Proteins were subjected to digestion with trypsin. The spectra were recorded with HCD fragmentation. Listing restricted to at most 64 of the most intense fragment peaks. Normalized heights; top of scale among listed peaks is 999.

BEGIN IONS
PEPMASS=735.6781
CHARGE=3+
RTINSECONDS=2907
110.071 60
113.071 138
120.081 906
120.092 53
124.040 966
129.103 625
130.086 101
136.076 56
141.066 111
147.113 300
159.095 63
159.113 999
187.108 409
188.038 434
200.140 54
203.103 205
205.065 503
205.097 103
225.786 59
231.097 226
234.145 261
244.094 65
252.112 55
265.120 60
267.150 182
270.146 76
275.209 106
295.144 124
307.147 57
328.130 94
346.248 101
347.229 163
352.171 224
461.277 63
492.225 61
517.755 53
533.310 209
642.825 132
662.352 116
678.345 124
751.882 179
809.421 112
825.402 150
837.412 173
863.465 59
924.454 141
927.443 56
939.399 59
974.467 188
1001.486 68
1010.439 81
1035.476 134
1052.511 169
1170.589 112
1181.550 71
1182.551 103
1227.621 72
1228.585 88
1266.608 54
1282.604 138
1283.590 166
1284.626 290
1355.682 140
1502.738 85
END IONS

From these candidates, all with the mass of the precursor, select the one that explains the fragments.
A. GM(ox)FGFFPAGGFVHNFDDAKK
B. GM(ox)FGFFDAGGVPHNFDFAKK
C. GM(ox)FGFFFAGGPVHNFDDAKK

C (GM(ox)FGFFFAGGPVHNFDDAKK).

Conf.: firm, 99%
Matched peaks: 120.081 (imm F), 129.103 (y1-H2O), 205.065 (b2), 147.113 (y1), 1284.626 (y12), 974.467 (y8), 751.882 (y14++), 837.412 (y7), 825.402 (y15++), 1355.682 (y13), 642.825 (y12++), 678.345 (y13++), 1170.589 (y10), 141.066 (b2-CH4SO), 275.209 (y2), 346.248 (y3), 130.086 (y1-NH3), 1502.738 (y14), 1227.621 (y11), 461.277 (y4), 492.225 (b5-CH4SO), 110.071 (imm H), 927.443 (y17++), 1266.608 (y12-H2O)
Probable co-eluting peptide: SVTEQDFEWLSK/2 at m/z 734.85, with 187.108 (b2), 234.145 (y2), 347.229 (y3), 533.310 (y4), 662.352 (y5), 809.421 (y6), 924.454 (y7), 1052.511 (y8), 1181.550 (y9), 1282.604 (y10)